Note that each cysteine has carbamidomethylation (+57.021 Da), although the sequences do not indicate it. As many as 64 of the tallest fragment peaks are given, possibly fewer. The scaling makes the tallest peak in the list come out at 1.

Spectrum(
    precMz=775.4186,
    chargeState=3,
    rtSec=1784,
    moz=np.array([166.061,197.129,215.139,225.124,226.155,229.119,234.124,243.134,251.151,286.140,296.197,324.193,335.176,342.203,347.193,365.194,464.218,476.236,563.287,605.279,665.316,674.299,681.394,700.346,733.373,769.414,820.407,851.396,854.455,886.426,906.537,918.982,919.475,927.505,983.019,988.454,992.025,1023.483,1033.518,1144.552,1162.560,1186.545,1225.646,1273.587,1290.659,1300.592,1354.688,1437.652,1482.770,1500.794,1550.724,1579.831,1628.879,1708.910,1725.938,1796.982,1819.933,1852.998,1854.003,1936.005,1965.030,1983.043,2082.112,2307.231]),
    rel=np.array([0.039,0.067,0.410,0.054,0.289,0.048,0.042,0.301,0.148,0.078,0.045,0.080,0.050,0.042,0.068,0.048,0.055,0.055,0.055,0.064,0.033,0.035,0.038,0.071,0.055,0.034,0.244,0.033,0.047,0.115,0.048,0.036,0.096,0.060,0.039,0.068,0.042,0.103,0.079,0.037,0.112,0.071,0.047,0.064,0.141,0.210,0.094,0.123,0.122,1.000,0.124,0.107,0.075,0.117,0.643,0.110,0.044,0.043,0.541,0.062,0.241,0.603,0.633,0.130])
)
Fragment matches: a2 215.139; b2-H2O 225.124; PK internal 226.155; VE internal 229.119; b2 243.134; VEG internal 286.140; b3-H2O 324.193; b3 342.203; y3 347.193; y4 476.236; y5 605.279; PLKENV internal 681.394; y6 733.373; prec-H2O³⁺ 769.414; y7 820.407; y8 919.475; y17²⁺ 927.505; y18-H2O²⁺ 983.019; y18²⁺ 992.025; y9 1033.518; y10-H2O 1144.552; y10 1162.560; y11 1290.659; y13-H2O 1482.770; y13 1500.794; y14 1628.879; y15-NH3 1708.910; y15 1725.938; y16 1796.982; y17 1854.003; y18-H2O 1965.030; y18 1983.043; y19 2082.112
First choice: ELVEGAPKPLKENVSKEEAEK
How sure: confident, 99%
Other possibilities: none
Modifications: none
Elemental formula: C101H170N26O36
Monoisotopic mass: 2323.2271 Da
Protein: Large ribosomal subunit protein bL12 (rplL, A0A0B7GZL7)
Measured neutral mass: 2323.234 Da

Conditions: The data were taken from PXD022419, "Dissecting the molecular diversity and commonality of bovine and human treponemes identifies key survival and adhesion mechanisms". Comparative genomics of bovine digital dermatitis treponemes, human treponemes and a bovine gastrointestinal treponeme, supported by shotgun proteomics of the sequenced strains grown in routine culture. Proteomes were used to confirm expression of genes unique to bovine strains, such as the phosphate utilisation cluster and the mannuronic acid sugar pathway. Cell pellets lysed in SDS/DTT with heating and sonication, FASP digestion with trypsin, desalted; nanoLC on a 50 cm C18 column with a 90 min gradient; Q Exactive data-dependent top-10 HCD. Recorded for this sample: organism: Treponema phagedenis; material: cell pellet. The digest was prepared with trypsin. These spectra were measured on Q Exactive.